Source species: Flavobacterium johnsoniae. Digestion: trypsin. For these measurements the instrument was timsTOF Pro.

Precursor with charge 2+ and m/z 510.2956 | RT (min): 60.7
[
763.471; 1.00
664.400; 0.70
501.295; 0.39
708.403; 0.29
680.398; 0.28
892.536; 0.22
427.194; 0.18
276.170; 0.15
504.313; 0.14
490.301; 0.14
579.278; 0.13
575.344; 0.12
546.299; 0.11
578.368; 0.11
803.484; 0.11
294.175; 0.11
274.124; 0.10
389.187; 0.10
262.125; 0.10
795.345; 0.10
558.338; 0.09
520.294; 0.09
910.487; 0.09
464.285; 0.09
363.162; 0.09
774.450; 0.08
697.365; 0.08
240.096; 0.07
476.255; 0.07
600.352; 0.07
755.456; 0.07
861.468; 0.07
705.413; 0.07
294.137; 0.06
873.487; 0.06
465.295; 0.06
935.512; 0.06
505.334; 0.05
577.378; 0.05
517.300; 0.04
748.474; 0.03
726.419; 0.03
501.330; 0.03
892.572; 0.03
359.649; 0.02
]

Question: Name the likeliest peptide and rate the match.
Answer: QQVSLGLFK
Probability correct: 0.99

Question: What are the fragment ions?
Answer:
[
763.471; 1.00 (y7)
664.400; 0.70 (y6)
501.295; 0.39 (parent-H2O 2+)
708.403; 0.29 (b7-H2O)
680.398; 0.28 (unknown)
892.536; 0.22 (unknown)
427.194; 0.18 (unknown)
276.170; 0.15 (y2-H2O)
504.313; 0.14 (unknown)
490.301; 0.14 (unknown)
579.278; 0.13 (unknown)
575.344; 0.12 (unknown)
546.299; 0.11 (unknown)
578.368; 0.11 (unknown)
803.484; 0.11 (unknown)
294.175; 0.11 (y2)
274.124; 0.10 (unknown)
389.187; 0.10 (unknown)
262.125; 0.10 (unknown)
795.345; 0.10 (unknown)
558.338; 0.09 (unknown)
520.294; 0.09 (unknown)
910.487; 0.09 (unknown)
464.285; 0.09 (y4)
363.162; 0.09 (unknown)
774.450; 0.08 (unknown)
697.365; 0.08 (unknown)
240.096; 0.07 (b2-NH3)
476.255; 0.07 (unknown)
600.352; 0.07 (unknown)
755.456; 0.07 (unknown)
861.468; 0.07 (unknown)
705.413; 0.07 (unknown)
294.137; 0.06 (unknown)
873.487; 0.06 (b8)
465.295; 0.06 (unknown)
935.512; 0.06 (unknown)
505.334; 0.05 (unknown)
577.378; 0.05 (y5)
517.300; 0.04 (unknown)
748.474; 0.03 (unknown)
726.419; 0.03 (b7)
501.330; 0.03 (unknown)
892.572; 0.03 (unknown)
359.649; 0.02 (unknown)
]

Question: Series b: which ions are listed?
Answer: b7 and b8.